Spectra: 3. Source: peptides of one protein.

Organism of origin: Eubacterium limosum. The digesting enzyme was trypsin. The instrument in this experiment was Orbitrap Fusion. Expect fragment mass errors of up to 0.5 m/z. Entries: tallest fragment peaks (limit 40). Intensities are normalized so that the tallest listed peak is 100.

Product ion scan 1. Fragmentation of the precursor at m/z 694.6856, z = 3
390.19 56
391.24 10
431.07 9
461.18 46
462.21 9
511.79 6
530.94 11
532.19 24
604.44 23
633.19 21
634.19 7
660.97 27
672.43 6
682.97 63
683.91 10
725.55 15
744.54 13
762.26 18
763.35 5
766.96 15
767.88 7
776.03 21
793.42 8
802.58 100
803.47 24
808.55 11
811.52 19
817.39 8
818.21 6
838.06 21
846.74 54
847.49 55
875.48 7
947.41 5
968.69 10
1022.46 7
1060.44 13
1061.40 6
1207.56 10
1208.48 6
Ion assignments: 390.19 -> y3; 391.24 -> y3 iso1; 431.07 -> b4-H2O; 461.18 -> y4; 462.21 -> y4 iso1; 511.79 -> y9^2; 530.94 -> b9^2; 532.19 -> y5; 604.44 -> b10^2; 633.19 -> y6; 634.19 -> y6 iso1; 660.97 -> b11^2; 725.55 -> b12^2; 744.54 -> y13-H2O^2; 762.26 -> y7; 763.35 -> y7 iso1; 766.96 -> b13-H2O^2; 776.03 -> b13^2; 802.58 -> b14-H2O^2; 808.55 -> y14-H2O^2; 811.52 -> b14^2; 817.39 -> y14^2; 838.06 -> b15-H2O^2; 846.74 -> b15^2; 875.48 -> y8; 947.41 -> b8; 968.69 -> b17^2; 1022.46 -> y9; 1060.44 -> b9; 1061.40 -> b9 iso1; 1207.56 -> b10; 1208.48 -> b10 iso1
Likeliest peptide: EGYVQIQEIFLETAANEK
Certainty: 0.99
Alternative assignments: none

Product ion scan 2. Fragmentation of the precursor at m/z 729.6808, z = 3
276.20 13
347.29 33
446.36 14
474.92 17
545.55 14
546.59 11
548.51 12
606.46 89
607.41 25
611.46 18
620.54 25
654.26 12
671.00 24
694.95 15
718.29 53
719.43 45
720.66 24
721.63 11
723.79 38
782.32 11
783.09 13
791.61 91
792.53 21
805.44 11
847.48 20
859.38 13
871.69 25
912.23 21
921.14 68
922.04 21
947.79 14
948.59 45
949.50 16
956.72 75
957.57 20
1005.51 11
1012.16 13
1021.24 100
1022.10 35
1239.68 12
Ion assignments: 276.20 -> y2; 347.29 -> y3; 446.36 -> y4; 474.92 -> y8^2; 548.51 -> y9^2; 606.46 -> y5; 607.41 -> y5 iso1; 611.46 -> b11-H2O^2; 620.54 -> b11^2; 671.00 -> b12^2; 719.43 -> y6; 723.79 -> p-H2O^3; 791.61 -> b14^2; 805.44 -> b7; 847.48 -> y7; 859.38 -> b8-NH3; 871.69 -> b15^2; 912.23 -> b16-H2O^2; 921.14 -> b16^2; 948.59 -> y8; 949.50 -> y8 iso1; 956.72 -> b17^2; 1005.51 -> b9; 1012.16 -> b18-H2O^2; 1021.24 -> b18^2; 1239.68 -> b11
Likeliest peptide: KEGFDDIAESFTQIC[+57.0215]VAEK
Certainty: 0.99
Alternative assignments: none

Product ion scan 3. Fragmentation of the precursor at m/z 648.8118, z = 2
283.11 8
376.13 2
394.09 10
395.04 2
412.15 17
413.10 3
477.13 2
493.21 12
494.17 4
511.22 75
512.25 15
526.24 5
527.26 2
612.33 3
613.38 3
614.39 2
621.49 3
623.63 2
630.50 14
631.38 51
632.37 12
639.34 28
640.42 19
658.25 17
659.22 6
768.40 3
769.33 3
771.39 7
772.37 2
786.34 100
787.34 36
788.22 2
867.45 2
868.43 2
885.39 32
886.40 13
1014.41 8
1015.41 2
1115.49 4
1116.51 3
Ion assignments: 283.11 -> y2; 394.09 -> y3-H2O; 395.04 -> y3-H2O iso1; 412.15 -> y3; 413.10 -> y3 iso1; 493.21 -> y4-H2O; 511.22 -> y4; 512.25 -> y4 iso1; 526.24 -> b4; 527.26 -> b4 iso1; 639.34 -> b5; 658.25 -> y5; 659.22 -> y5 iso1; 768.40 -> b6-H2O; 769.33 -> b6-NH3; 771.39 -> y6; 772.37 -> y6 iso1; 786.34 -> b6; 787.34 -> b6 iso1; 867.45 -> b7-H2O; 885.39 -> b7; 886.40 -> b7 iso1; 1014.41 -> b8; 1015.41 -> b8 iso1; 1115.49 -> b9; 1116.51 -> b9 iso1
Likeliest peptide: SYFQLFVETY
Certainty: 0.99
Alternative assignments: none

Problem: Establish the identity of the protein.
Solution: Rubrerythrin family protein (B2M23_00375, A0AAC9QQV6).

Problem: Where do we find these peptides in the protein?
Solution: EGYVQIQEIFLETAANEK (37-54), KEGFDDIAESFTQICVAEK (117-135), SYFQLFVETY (188-197).

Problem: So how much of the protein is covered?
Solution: 24% of the protein: 47 of 197 residues.